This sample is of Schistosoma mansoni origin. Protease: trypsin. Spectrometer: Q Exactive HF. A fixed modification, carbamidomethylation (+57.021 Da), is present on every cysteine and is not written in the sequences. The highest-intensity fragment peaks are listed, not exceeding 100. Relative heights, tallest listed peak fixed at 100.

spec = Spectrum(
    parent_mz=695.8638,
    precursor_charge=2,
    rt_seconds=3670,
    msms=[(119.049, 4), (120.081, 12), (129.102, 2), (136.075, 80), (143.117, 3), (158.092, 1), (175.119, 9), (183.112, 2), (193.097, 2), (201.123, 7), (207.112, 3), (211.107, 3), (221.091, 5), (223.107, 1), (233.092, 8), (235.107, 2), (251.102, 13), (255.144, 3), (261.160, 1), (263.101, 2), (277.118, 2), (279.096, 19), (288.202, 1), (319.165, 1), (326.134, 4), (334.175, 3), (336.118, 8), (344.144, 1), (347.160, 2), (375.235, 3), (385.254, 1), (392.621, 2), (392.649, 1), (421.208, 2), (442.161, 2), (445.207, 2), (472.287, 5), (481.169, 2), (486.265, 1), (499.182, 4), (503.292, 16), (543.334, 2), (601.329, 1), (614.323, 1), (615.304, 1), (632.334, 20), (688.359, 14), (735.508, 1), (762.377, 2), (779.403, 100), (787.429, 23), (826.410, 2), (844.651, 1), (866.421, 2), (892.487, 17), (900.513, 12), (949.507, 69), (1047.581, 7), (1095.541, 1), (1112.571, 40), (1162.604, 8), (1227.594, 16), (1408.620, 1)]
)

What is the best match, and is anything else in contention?
EVDFIVSESLPR
Confidence: very strong

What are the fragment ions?
175.119 is y1, 385.254 is y3, 472.287 is y4, 601.329 is y5, 688.359 is y6, 787.429 is y7, 900.513 is y8, 1047.581 is y9, 1162.604 is y10, 344.144 is b3, 158.092 is y1-NH3, 255.144 is y2-NH3, 211.107 is b2-H2O, 326.134 is b3-H2O, 201.123 is a2, 120.081 is imm(F)
Probably mixed in: YDYGIFEQSIR/2 at m/z 695.83, with 279.096 is b2, 288.202 is y2, 375.235 is y3, 442.161 is b3, 499.182 is b4, 503.292 is y4, 632.334 is y5, 779.403 is y6, 892.487 is y7, 949.507 is y8, 1112.571 is y9, 1227.594 is y10